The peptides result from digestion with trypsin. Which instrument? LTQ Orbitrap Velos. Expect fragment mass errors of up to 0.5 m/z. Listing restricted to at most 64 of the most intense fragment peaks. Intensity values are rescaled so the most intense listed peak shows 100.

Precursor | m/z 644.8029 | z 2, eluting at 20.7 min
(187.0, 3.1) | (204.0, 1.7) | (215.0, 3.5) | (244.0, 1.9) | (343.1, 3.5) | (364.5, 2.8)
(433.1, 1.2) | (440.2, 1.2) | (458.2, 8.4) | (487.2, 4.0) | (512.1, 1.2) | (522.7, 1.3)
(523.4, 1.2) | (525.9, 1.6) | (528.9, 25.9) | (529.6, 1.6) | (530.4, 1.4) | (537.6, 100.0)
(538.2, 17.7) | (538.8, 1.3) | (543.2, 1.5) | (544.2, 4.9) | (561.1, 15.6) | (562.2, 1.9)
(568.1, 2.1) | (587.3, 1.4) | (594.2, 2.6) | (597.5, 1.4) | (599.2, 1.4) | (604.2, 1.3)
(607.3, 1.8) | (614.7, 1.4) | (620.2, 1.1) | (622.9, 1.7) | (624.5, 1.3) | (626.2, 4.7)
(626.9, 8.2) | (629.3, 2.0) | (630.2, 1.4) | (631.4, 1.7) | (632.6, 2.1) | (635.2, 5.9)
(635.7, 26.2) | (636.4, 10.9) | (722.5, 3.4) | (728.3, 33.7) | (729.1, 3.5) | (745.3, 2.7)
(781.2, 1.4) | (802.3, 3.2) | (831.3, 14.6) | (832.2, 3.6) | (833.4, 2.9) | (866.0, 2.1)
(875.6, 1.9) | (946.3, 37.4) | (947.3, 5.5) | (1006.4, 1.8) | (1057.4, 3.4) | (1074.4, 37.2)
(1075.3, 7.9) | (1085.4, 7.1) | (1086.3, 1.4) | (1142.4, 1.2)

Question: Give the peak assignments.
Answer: y4+ = 487.2, y5+ +G = 544.2, y7+ +PS = 728.3, y7++ = 364.5, y8+ +C = 831.3, y9+ +D = 946.3, y10+ +Q = 1074.4, y10++ = 537.6, y11++ +L = 594.2, b2+ +TL = 215.0, b3+ +Q = 343.1, b4+ +D = 458.2, b5+ +C = 561.1, b7+ +PS = 745.3, b8+ +G = 802.3, b10+ +PW = 1085.4, y10-H2O++ = 528.9, precursor-H2O++ = 635.7, b5+ isotope = 562.2, y7+ isotope = 729.1, y8+ isotope = 832.2, y9+ isotope = 947.3, y10+ isotope = 1075.3, b10+ isotope = 1086.3

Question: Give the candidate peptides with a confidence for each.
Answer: {"TLQDCPSGPWGK": "99%"}